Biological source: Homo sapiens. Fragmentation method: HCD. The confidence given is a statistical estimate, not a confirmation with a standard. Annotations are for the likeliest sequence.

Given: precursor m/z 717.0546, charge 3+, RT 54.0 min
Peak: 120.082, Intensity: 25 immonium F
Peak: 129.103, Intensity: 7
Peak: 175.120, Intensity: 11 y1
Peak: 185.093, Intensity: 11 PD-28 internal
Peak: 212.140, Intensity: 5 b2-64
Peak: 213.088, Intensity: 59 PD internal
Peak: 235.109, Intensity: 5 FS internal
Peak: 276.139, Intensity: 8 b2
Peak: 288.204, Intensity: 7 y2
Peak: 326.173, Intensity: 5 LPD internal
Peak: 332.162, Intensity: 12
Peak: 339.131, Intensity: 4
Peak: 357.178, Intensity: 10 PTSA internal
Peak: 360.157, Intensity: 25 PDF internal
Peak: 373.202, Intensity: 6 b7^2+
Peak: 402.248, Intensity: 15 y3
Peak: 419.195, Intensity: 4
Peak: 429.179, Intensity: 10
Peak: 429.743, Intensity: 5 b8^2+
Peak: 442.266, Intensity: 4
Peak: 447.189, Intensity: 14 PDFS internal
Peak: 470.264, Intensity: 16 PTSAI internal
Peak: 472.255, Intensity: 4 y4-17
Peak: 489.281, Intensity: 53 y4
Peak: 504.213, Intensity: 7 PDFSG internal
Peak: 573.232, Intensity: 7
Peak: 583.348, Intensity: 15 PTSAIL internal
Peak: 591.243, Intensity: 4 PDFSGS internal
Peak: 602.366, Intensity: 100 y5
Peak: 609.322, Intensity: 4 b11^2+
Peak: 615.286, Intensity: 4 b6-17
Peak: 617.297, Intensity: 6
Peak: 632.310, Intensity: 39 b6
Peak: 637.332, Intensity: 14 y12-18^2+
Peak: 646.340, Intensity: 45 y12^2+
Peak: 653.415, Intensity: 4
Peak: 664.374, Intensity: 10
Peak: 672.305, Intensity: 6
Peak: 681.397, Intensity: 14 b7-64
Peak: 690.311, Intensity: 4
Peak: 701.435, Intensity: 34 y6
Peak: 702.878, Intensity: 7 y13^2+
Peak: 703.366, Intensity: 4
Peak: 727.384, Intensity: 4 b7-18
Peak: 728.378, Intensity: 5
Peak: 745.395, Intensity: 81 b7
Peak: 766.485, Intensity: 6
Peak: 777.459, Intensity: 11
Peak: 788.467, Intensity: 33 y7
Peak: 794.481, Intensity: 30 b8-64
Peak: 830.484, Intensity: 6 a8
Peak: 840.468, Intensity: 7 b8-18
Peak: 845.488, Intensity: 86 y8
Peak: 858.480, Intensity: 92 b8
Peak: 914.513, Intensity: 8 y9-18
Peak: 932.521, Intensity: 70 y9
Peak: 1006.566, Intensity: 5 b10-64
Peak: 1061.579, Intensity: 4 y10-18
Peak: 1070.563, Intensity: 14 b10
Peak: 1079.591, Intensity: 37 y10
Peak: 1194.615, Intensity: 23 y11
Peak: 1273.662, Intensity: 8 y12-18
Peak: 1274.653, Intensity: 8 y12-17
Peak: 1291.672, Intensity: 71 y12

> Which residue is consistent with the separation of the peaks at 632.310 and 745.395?
The spacing comes out at 113.085. That corresponds to leucine or isoleucine (L/I), residue mass 113.084.

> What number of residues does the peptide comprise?
20 residues long.

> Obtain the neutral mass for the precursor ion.
Take the m/z, subtract 1.00728, multiply what remains by 3, and you get 2148.142 Da.

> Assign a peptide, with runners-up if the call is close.
1. KM[Oxidation]PTSAILPDFSGSVISNIR	99%

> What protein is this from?
Probable methyltransferase-like protein 25 (METTL25, Q8N6Q8), residues 271 to 290.